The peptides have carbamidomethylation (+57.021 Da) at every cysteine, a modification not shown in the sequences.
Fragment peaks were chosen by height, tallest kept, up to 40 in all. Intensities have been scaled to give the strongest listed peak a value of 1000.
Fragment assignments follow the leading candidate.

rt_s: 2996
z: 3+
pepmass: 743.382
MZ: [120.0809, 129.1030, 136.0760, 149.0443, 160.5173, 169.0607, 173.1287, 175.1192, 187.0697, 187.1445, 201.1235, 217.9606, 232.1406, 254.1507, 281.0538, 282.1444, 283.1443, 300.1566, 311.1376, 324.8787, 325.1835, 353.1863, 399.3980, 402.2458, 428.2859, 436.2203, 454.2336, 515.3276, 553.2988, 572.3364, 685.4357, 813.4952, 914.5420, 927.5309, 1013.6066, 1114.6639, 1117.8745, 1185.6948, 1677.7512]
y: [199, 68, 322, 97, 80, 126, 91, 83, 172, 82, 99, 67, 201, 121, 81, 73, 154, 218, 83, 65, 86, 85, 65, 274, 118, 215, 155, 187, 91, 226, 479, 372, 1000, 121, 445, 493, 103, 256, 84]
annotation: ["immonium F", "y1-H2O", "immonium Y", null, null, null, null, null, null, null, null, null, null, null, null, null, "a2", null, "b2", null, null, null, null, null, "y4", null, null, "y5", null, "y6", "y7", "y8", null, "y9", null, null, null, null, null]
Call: YFTTLSDLM[Oxidation]NVNQLGSPAIK (confidence 0.90)
Chemical formula: C99H158N24O32S
Explained intensity: 32%
From protein: LysM domain-containing protein (OLEA9_A119942, A0A8S0RU17)
Taxon: Olea europaea
Neutral mass: 2227.124 Da
Probable second peptide in the scan: EGLATVTQGLIGLGR, 2+, precursor 742.93. Ions: y1 175.1192, y2 232.1406, b3 300.1566, y4 402.2458, y9 914.5420, y11 1114.6639, y12 1185.6948

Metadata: Sample origin: Olea europaea subsp. europaea. The sample: strain: cultivar Galega vulgar, embryogenic line; material: conditioned culture medium (secretome). Peptides were produced with trypsin as the protease. Instrument of acquisition: Orbitrap Exploris 240.